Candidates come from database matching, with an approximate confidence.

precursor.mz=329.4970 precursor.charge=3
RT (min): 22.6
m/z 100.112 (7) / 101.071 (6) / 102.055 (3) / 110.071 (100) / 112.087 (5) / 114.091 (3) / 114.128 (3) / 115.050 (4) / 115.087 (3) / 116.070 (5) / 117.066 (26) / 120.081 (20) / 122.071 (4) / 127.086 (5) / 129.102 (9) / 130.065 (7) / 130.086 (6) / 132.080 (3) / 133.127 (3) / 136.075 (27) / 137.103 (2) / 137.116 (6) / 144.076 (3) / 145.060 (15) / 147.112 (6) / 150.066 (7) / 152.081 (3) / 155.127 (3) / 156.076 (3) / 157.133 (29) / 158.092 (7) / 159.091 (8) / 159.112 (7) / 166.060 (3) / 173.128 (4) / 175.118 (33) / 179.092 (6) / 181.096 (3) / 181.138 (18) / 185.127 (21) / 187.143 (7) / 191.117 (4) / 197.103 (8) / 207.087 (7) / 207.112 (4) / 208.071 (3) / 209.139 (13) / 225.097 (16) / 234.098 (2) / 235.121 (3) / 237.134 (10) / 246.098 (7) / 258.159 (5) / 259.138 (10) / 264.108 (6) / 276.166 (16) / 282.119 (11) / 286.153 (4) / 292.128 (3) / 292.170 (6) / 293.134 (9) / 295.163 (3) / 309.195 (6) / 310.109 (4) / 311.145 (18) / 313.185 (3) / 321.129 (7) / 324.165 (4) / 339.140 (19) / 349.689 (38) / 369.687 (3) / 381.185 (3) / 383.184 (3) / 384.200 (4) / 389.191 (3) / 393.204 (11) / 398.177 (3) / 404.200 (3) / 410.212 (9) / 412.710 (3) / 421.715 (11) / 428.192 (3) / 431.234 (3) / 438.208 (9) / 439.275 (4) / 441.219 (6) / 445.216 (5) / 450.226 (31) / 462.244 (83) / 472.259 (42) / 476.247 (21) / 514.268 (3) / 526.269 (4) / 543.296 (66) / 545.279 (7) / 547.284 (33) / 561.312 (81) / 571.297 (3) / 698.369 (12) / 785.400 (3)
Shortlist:
- SGGSHVWTR | 99%
Precursor mass error: -3.9 ppm | Share of listed intensity explained: 59% | Cleavages seen: 8 of 8 | From protein: Chromatin remodeling regulator CECR2 (CECR2, Q9BXF3) | Residues: 568-576 | Measured neutral mass: 985.469 Da
Annotated peaks: imm(H) = 110.071; imm(R-NH3) = 112.087; internal GG = 115.050; a2 = 117.066; b2 = 145.060; y1-NH3 = 158.092; imm(W) = 159.091; y1 = 175.118; internal SH-CO = 197.103; internal SH-H2O = 207.087; internal HV-CO = 209.139; internal SH = 225.097; internal HV = 237.134; internal VW-CO = 258.159; y2-NH3 = 259.138; internal GSH-H2O = 264.108; y2 = 276.166; internal GSH = 282.119; internal VW = 286.153; internal SHV = 324.165; internal GGSH = 339.140; y5++ = 349.689; internal GSHV = 381.185; y6-H2O++ = 384.200; y6++ = 393.204; y7-H2O++ = 412.710; y7++ = 421.715; y8-H2O++ = 441.219; y3-NH3 = 445.216; y8++ = 450.226; y3 = 462.244; y4-H2O = 543.296; y4 = 561.312; y5 = 698.369; y6 = 785.400

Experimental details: The analysed material came from Homo sapiens. Recorded for this sample: material: cultured cells; method: SILAC triplex (light, medium, heavy), Q Exactive HCD DDA; mixed cell types: embryonic stem cells, embryonic stem cell-derived MSC, bone marrow-derived MSC; extract: chromatin-bound protein fraction; fraction: 12. The protease here was trypsin. The peptide ions were fragmented by HCD.